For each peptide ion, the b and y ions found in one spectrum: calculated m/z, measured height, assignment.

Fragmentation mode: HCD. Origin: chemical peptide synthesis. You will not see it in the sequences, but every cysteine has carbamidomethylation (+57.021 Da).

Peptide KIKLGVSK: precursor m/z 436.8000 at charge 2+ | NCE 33
147.113 | 749 = y1
234.145 | 531 = y2
242.186 | 219 = b2
333.213 | 62 = y3
370.281 | 156 = b3
390.235 | 343 = y4
483.365 | 94 = b4
503.319 | 593 = y5
631.414 | 999 = y6
639.455 | 94 = b6
726.487 | 94 = b7
744.498 | 655 = y7

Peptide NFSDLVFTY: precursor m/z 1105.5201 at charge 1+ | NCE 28
182.081 | 10 = y1
262.119 | 400 = b2
283.129 | 110 = y2
349.151 | 80 = b3
430.197 | 150 = y3
464.178 | 789 = b4
529.266 | 190 = y4
577.262 | 999 = b5
676.330 | 749 = b6
823.398 | 220 = b7
844.409 | 20 = y7
924.446 | 110 = b8

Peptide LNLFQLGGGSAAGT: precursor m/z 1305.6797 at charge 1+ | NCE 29
228.134 | 639 = b2
319.161 | 40 = y4
341.218 | 899 = b3
406.193 | 20 = y5
463.215 | 30 = y6
488.287 | 370 = b4
520.236 | 90 = y7
577.258 | 490 = y8
616.345 | 999 = b5
690.342 | 799 = y9
729.429 | 769 = b6
786.451 | 260 = b7
818.400 | 290 = y10
843.472 | 190 = b8
900.494 | 220 = b9
965.469 | 120 = y11
987.526 | 200 = b10
1058.563 | 190 = b11
1078.553 | 40 = y12
1129.600 | 270 = b12
1186.621 | 80 = b13

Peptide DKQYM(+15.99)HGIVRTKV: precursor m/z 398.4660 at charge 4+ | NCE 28
118.086 | 152 = y1
244.129 | 152 = b2
301.703 | 13 = y5++
303.859 | 164 = y8+++
341.647 | 25 = b5++
352.871 | 63 = y9+++
358.245 | 38 = y6++
386.756 | 480 = y7++
407.225 | 240 = y10+++
410.176 | 63 = b6++
438.687 | 38 = b7++
449.228 | 63 = b11+++
449.912 | 190 = y11+++
455.285 | 999 = y8++
491.926 | 278 = b12+++
495.229 | 38 = b8++
503.330 | 63 = y4
528.803 | 114 = y9++
535.251 | 202 = b4
602.398 | 114 = y5
610.334 | 25 = y10++
682.286 | 25 = b5
715.482 | 25 = y6
772.504 | 114 = y7

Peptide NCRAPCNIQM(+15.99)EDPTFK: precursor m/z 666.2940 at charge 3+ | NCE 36
147.113 | 150 = y1
275.081 | 40 = b2
294.181 | 210 = y2
300.140 | 40 = b5++
380.155 | 150 = b6++
395.229 | 80 = y3
431.182 | 190 = b3
437.176 | 110 = b7++
492.282 | 999 = y4
502.219 | 250 = b4
607.309 | 90 = y5
736.351 | 140 = y6
759.302 | 220 = b6
873.345 | 649 = b7
883.387 | 200 = y7
986.430 | 90 = b8
1011.445 | 130 = y8

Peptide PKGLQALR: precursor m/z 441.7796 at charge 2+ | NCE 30
175.119 | 140 = y1
226.155 | 160 = b2
283.176 | 20 = b3
288.203 | 10 = y2
359.240 | 40 = y3
393.253 | 300 = y7++
396.261 | 10 = b4
487.299 | 80 = y4
600.383 | 70 = y5
657.404 | 999 = y6
708.440 | 10 = b7
785.499 | 210 = y7

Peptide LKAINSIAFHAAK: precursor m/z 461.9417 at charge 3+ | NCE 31
147.113 | 170 = y1
213.627 | 50 = y4++
218.150 | 80 = y2
242.186 | 120 = b2
287.161 | 60 = y5++
289.187 | 140 = y3
313.223 | 70 = b3
314.195 | 50 = b6++
322.679 | 110 = y6++
379.221 | 30 = y7++
422.737 | 30 = y8++
426.246 | 270 = y4
426.307 | 30 = b4
479.759 | 90 = y9++
536.301 | 60 = y10++
540.350 | 30 = b5
548.319 | 20 = b10++
571.819 | 120 = y11++
573.314 | 300 = y5
583.838 | 10 = b11++
627.382 | 330 = b6
635.867 | 180 = y12++
644.352 | 999 = y6
740.466 | 30 = b7
757.436 | 150 = y7
811.504 | 20 = b8
844.468 | 160 = y8
958.510 | 230 = y9

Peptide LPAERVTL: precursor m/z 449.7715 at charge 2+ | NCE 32
132.102 | 40 = y1
211.144 | 40 = b2
233.150 | 40 = y2
384.224 | 30 = b7++
393.229 | 999 = y7++
488.319 | 60 = y4
617.362 | 270 = y5
688.399 | 929 = y6
767.441 | 20 = b7
785.452 | 569 = y7

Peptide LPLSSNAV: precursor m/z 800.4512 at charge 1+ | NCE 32
211.144 | 999 = b2
324.228 | 340 = b3
411.260 | 400 = b4
477.230 | 110 = y5
498.292 | 120 = b5
612.335 | 290 = b6
683.372 | 470 = b7
687.367 | 599 = y7

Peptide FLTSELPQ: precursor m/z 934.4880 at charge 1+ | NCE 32
147.076 | 120 = y1
244.129 | 999 = y2
261.160 | 180 = b2
357.213 | 130 = y3
362.207 | 120 = b3
449.239 | 30 = b4
578.282 | 170 = b5
691.366 | 30 = b6